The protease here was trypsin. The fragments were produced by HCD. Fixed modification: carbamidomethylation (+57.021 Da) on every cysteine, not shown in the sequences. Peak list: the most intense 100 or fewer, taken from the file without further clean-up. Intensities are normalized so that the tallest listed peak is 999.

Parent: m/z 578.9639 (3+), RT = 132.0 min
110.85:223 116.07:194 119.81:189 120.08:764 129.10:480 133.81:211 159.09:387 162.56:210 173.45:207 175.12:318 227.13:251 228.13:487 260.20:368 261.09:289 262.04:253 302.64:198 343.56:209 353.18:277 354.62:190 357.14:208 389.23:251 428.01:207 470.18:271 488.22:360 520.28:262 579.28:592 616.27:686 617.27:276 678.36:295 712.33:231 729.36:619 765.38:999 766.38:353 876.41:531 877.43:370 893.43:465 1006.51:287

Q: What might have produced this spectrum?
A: LNMEQLLQSASMELK (0.99)

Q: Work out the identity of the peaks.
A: 129.10 y1-H2O, 228.13 b2, 260.20 y2, 261.09 internal ME, 389.23 y3, 488.22 b4, 520.28 y4, 616.27 b5, 678.36 y6, 712.33 b6-NH3, 729.36 b6, 765.38 y7, 766.38 y7 isotope, 876.41 y8-NH3, 893.43 y8, 1006.51 y9

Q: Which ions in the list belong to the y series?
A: y2, y3, y4, y6, y7, y8 and y9.